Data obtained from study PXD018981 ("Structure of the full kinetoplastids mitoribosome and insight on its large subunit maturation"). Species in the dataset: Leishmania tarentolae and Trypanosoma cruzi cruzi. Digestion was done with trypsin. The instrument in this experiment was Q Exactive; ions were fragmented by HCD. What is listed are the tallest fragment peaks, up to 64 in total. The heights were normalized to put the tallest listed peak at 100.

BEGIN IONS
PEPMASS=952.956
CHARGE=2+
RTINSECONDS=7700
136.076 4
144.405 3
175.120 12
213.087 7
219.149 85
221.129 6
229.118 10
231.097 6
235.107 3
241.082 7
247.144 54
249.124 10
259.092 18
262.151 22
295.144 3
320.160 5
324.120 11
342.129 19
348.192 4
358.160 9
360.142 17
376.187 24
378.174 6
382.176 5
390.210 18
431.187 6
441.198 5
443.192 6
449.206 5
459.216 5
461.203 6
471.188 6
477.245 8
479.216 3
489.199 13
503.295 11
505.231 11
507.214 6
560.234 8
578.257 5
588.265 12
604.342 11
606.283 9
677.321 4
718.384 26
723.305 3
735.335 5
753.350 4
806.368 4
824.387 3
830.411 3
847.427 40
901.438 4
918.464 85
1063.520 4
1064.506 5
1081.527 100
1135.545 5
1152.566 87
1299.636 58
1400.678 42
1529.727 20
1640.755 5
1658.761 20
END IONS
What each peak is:
136.076  imm Y
175.120  y1
213.087  int ET-H2O
219.149  a2
221.129  int TF-CO
229.118  int VE
231.097  int ET
235.107  int AY
241.082  int EE-H2O
247.144  b2
249.124  int TF
259.092  int EE
262.151  y2
320.160  int TFA
342.129  int EET-H2O
348.192  a3
358.160  int VEE
360.142  int EET
376.187  b3
382.176  int FAY
390.210  y3
449.206  int ETFA
503.295  y4
505.231  b4
588.265  b5-H2O
604.342  y5
606.283  b5
718.384  y6
735.335  b6-H2O
753.350  b6
806.368  b7-H2O
824.387  b7
847.427  y7
901.438  y8-NH3
918.464  y8
1063.520  y9-H2O
1064.506  y9-NH3
1081.527  y9
1135.545  y10-NH3
1152.566  y10
1299.636  y11
1400.678  y12
1529.727  y13
1640.755  y14-H2O
1658.761  y14
Sequence: FVEETFAYAENTLQSR - 0.99
Modified residues: none
Chemical formula: C85H125N21O29
Monoisotopic mass: 1903.8952 Da
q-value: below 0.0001
Protein match: Uncharacterized protein (LtaPh_1507700, A0A640KDV4)
Position in protein: 538-553
Species: Leishmania tarentolae